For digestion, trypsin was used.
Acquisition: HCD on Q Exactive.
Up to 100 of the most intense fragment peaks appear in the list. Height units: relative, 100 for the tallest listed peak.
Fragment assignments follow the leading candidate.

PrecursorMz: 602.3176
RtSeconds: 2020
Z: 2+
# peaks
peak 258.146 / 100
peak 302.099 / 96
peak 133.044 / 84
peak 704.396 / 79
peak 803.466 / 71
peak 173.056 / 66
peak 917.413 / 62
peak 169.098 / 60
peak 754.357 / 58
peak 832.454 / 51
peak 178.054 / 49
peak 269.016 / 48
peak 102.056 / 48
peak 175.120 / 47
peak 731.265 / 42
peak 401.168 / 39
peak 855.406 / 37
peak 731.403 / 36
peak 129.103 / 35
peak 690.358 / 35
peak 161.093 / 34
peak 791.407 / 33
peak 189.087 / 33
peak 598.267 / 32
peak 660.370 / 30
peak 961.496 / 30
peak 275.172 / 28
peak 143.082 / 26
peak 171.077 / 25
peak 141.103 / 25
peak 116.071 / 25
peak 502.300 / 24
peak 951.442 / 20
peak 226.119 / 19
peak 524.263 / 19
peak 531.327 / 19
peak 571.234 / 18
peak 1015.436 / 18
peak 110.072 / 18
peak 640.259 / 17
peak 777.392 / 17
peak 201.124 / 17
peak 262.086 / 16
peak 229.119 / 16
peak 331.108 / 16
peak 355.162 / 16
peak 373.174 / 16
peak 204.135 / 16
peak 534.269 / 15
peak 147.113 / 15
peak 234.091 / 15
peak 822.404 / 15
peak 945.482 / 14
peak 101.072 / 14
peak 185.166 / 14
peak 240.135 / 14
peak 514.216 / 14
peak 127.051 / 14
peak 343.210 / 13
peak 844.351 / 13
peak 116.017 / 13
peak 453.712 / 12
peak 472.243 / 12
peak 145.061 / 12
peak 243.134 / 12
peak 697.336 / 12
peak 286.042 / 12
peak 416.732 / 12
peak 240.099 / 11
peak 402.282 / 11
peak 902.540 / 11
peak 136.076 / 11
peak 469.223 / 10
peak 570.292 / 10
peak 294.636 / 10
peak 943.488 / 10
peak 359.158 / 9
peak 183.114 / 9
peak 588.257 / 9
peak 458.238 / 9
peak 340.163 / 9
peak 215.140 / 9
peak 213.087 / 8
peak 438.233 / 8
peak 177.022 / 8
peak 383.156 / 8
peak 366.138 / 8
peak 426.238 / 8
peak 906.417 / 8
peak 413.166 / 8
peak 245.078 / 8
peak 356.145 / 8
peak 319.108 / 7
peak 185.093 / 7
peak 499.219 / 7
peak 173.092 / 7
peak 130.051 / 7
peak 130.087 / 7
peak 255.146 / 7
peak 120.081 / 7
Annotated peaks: Imm-E (102.06) | y1-H2O (129.10) | y1-NH3 (130.09) | a2 (145.06) | y1 (147.11) | b2 (173.06) | y2 (204.14) | y3-NH3 (258.15) | y3 (275.17) | b3 (302.10) | a4 (373.17) | b4-H2O (383.16) | b4 (401.17) | y6 (502.30) | y8 (704.40) | y9 (803.47) | y10 (902.54)
Best hit: GDEVVTTGGIAGK 0.99
Molecular formula: C50H86N14O20
Calculated monoisotopic mass: 1202.6143 Da
Bonds covered: 8 of 12
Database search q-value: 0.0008
Neutral mass: 1202.621 Da